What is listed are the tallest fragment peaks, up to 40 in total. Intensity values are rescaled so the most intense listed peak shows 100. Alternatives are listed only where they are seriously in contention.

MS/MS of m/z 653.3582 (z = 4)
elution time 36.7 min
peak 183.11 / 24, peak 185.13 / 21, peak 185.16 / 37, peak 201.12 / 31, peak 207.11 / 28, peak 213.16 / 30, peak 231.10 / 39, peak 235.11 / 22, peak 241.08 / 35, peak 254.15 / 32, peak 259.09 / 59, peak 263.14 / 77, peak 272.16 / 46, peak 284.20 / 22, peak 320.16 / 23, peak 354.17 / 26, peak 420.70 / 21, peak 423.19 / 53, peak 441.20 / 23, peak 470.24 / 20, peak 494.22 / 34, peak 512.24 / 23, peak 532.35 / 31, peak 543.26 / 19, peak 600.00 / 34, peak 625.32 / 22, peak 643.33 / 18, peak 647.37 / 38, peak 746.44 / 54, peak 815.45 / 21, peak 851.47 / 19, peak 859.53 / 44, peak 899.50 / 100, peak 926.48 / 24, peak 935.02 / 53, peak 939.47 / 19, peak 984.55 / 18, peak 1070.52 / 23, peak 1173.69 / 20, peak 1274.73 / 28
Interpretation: EELSALVAPAFAHTSQVLVDK(+57.02)SLK
Estimated confidence: outside chance, 35%
Fragment ions:
peak 183.11 / 24 (int. LS-H2O), peak 185.13 / 21 (int. AL), peak 185.16 / 37 (int. LV-CO), peak 201.12 / 31 (int. LS), peak 207.11 / 28 (n/a), peak 213.16 / 30 (int. LV), peak 231.10 / 39 (a2), peak 235.11 / 22 (n/a), peak 241.08 / 35 (b2-H2O), peak 254.15 / 32 (int. LSA-H2O), peak 259.09 / 59 (b2), peak 263.14 / 77 (n/a), peak 272.16 / 46 (int. LSA), peak 284.20 / 22 (int. ALV), peak 320.16 / 23 (n/a), peak 354.17 / 26 (b3-H2O), peak 420.70 / 21 (n/a), peak 423.19 / 53 (n/a), peak 441.20 / 23 (b4-H2O), peak 470.24 / 20 (n/a), peak 494.22 / 34 (n/a), peak 512.24 / 23 (b5-H2O), peak 532.35 / 31 (y4), peak 543.26 / 19 (n/a), peak 600.00 / 34 (y16+++), peak 625.32 / 22 (b6-H2O), peak 643.33 / 18 (b6), peak 647.37 / 38 (y5), peak 746.44 / 54 (y6), peak 815.45 / 21 (y14++), peak 851.47 / 19 (n/a), peak 859.53 / 44 (y7), peak 899.50 / 100 (y16++), peak 926.48 / 24 (n/a), peak 935.02 / 53 (y17++), peak 939.47 / 19 (n/a), peak 984.55 / 18 (y18++), peak 1070.52 / 23 (n/a), peak 1173.69 / 20 (y10), peak 1274.73 / 28 (y11)

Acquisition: This one is from Homo sapiens. Digestion was done with trypsin. Peptides were fragmented with HCD and the spectra were recorded on Q Exactive.